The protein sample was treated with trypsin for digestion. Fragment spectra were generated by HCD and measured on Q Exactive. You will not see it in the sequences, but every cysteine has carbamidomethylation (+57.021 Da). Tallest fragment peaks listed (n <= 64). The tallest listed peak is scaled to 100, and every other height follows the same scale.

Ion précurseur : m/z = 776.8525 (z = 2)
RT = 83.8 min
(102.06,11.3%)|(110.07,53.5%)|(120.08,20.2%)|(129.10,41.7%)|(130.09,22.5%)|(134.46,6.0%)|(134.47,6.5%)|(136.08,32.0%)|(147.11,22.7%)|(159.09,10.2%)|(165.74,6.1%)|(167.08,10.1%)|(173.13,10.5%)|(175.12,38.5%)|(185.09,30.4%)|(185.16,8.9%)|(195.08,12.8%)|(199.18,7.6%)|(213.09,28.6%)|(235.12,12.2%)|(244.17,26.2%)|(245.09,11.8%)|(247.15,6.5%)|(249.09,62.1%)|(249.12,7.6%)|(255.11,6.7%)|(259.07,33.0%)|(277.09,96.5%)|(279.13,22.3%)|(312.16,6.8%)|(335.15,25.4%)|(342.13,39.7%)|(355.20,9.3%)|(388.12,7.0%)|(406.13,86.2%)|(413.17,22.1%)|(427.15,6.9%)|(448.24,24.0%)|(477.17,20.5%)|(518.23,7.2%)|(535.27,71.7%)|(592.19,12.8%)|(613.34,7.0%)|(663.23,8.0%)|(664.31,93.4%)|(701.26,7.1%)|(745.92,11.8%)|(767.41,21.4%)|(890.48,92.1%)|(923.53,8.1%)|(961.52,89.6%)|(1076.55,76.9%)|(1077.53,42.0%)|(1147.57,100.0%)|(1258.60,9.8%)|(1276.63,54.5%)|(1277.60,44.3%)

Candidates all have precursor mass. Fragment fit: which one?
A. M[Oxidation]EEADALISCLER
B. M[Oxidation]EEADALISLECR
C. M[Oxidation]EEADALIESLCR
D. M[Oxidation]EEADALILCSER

C, which is M[Oxidation]EEADALIESLCR.

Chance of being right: 0.99
Fragment matches:
y10	1147.57
b2	277.09
y5	664.31
y7	890.48
y8	961.52
b3	406.13
y9	1076.55
y4	535.27
a2	249.09
y11	1276.63
b3-CH4SO	342.13
y1	175.12
b2-H2O	259.07
b2-CH4SO	213.09
y2	335.15
y3	448.24
b4-CH4SO	413.17
b4	477.17
b5	592.19
imm(E)	102.06
y11-H2O	1258.60
b6	663.23
b3-H2O	388.12